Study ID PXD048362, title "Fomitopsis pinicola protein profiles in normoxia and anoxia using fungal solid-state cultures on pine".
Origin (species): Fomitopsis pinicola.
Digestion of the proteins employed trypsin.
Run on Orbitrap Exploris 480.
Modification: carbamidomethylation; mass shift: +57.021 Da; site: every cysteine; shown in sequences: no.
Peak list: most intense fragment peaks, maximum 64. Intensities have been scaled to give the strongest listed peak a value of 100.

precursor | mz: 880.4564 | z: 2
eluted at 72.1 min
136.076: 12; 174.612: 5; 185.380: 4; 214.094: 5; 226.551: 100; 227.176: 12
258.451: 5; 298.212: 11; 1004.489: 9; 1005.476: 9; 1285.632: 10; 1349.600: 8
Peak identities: 1004.489 [y9], 1349.600 [y12], 227.176 [b2], 298.212 [b3]
Matches:
#1 ILALPTM(ox)PNGVEFEGR, 90%
Mods: oxidation on M7; Calculated monoisotopic mass: 1758.8975 Da; Matched intensity: 21%; Backbone bonds with an ion: 4 of 15; Residues the ladder does not order: P5-M7, P8-R16